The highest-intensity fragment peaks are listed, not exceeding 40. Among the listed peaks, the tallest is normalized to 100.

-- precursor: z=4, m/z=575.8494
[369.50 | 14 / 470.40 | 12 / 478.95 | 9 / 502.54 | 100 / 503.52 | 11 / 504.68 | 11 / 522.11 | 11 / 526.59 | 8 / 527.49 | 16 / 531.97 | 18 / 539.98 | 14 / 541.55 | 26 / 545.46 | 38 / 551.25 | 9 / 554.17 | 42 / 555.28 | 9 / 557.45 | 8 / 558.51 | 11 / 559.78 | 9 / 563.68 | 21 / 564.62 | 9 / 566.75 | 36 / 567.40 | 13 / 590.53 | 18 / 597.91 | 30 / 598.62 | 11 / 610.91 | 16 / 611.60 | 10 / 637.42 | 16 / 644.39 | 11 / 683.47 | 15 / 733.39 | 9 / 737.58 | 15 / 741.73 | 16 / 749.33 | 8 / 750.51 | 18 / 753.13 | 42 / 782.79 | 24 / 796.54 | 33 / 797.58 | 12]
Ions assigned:
470.40,y4+
527.49,y5+ +G
737.58,y7+ +PL
369.50,y7++
541.55,y10++ +SKE
597.91,y11++ +I
753.13,y14++ +PNV
502.54,y14+++
683.47,b7+
796.54,b8+ +L
554.17,b11++ +PNV
782.79,b15++
797.58,b8+ isotope
Leading candidate: KPSSAIVLPNVISKEPLGPVVR - high
Monoisotopic mass: 2299.3628 Da | Matched intensity: 50% | Backbone bonds with an ion: 7 of 21

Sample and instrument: Organisms in this study: Bathymodiolus thermophilus and Bathymodiolus azoricus. Experimental condition: material: gill tissue. Cleaved with trypsin. Fragment masses are of low resolution, good to about 0.5 m/z.